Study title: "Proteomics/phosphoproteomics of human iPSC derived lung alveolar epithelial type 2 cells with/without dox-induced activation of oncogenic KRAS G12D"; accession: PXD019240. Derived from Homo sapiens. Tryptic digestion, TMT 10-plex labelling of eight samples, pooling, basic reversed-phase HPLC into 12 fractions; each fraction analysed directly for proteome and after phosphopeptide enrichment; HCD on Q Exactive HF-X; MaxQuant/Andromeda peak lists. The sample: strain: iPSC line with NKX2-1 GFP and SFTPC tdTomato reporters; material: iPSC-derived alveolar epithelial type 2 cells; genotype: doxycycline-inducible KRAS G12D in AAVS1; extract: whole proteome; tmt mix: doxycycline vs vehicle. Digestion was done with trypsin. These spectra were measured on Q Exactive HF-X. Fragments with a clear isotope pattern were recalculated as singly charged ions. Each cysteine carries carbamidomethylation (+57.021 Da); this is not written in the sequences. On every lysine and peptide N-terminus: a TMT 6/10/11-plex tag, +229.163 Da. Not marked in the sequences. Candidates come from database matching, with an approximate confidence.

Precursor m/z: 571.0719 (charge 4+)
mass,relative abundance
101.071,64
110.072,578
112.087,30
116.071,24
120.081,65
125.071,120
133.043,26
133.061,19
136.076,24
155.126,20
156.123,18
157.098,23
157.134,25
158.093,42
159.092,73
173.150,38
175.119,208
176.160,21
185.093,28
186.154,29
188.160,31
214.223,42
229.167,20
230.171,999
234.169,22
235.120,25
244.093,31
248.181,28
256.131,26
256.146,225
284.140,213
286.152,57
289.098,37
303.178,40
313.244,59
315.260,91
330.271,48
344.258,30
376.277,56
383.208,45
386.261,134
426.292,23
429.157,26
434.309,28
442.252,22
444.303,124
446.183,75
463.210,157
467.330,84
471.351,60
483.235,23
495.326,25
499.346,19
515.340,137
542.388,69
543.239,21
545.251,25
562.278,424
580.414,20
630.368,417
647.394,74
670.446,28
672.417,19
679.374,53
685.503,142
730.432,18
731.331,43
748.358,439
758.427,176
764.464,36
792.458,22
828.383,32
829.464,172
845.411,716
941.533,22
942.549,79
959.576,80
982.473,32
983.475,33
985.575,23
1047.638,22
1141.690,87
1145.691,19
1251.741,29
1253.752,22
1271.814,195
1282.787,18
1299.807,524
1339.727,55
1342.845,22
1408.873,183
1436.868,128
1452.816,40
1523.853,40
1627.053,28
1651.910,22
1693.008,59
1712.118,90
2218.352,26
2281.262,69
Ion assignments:
immonium Q 101.071
immonium H 110.072
immonium R-NH3 112.087
immonium C(cam) 133.043
y(1)-NH3+ 158.093
immonium W 159.092
y(1)+ 175.119
tag ion 230.171
int. HP 235.120
int. DQ 244.093
int. PW-CO 256.146
int. PW 284.140
y(2)-NH3+ 286.152
int. CQ 289.098
y(2)+ 303.178
a(1)+ 315.260
int. PWV 383.208
b(2)-H2O+ 426.292
b(2)+ 444.303
y(3)-NH3+ 446.183
y(3)+ 463.210
int. KH-CO 467.330
int. LK 471.351
int. KH 495.326
b(3)+ 515.340
int. ALK 542.388
int. PWVC 543.239
y(4)-NH3+ 545.251
y(4)+ 562.278
b(4)+ 630.368
int. QALK 670.446
a(5)+ 730.432
y(5)-NH3+ 731.331
y(5)+ 748.358
b(5)+ 758.427
y(6)-NH3+ 828.383
b(6)+ 829.464
y(6)+ 845.411
b(7)+ 942.549
y(7)+ 982.473
y(7)+ isotope 983.475
a(8)+ 1271.814
b(8)-NH3+ 1282.787
b(8)+ 1299.807
y(8)+ 1339.727
a(9)+ 1408.873
b(9)+ 1436.868
y(9)+ 1452.816
y(10)+ 1523.853
y(11)+ 1651.910
precursor+ 2281.262
Suggested sequence: ITADQALKHPWVCQR
Assignment confidence: 99%
Theoretical neutral mass: 2280.2567 Da
Error: +0.8 ppm
Intensity explained: 79%
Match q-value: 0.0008
Source protein: Calcium/calmodulin-dependent protein kinase type II subunit gamma (CAMK2G, Q13555)
Protein positions: 261-275
Precursor neutral mass: 2280.258 Da
Residues whose order the peaks leave open: I1-T2